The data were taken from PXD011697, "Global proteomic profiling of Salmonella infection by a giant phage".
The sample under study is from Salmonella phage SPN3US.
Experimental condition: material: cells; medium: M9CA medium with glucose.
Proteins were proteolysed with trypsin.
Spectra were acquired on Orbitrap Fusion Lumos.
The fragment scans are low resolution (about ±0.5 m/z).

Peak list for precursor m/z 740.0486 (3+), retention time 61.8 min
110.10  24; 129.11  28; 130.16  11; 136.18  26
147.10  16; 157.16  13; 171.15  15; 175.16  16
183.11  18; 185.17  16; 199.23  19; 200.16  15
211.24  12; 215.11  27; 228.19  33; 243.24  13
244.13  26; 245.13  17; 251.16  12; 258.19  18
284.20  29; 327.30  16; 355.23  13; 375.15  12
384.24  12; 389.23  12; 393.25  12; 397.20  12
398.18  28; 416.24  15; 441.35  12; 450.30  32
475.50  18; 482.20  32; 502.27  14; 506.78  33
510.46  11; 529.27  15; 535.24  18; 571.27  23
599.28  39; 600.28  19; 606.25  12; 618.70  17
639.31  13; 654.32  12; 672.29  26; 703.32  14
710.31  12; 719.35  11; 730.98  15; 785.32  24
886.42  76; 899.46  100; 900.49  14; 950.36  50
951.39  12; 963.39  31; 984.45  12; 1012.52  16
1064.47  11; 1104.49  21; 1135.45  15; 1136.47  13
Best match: RTPTDTLNLAATPM[Oxidation]LAHHIE
Estimated probability: 0.99
Modified residues: oxidation on M14; Molecular formula: C95H156N28O31S; Precursor mass error: +1.2 ppm; Matched intensity: 41%; Backbone bonds with an ion: 14 of 19; Source protein: Putative virion structural protein 26 (SPN3US_0259, G5DF02); Position in protein: 528-547; Taxon: Salmonella phage; Precursor neutral mass: 2217.124 Da; Residues whose order the peaks leave open: R1-T2, T4-D5, P13-M14, H18-E20
Fragment annotation: 899.46 b_8; 506.78 b_9^2; 450.30 b_8^2; 482.20 y_8^2; 963.39 y_8; 129.11 a_1; 398.18 y_3; 672.29 b_6; 785.32 b_7; 110.10 imm. H; 571.27 b_5; 258.19 b_2; 535.24 y_4; 1012.52 b_9; 1135.45 y_10; 900.49 b_8 M+1; 355.23 b_3; 1136.47 y_10 M+1; 606.25 y_5; 654.32 b_6-H2O or y_18^3; 393.25 b_7^2; 1064.47 y_9; 719.35 y_6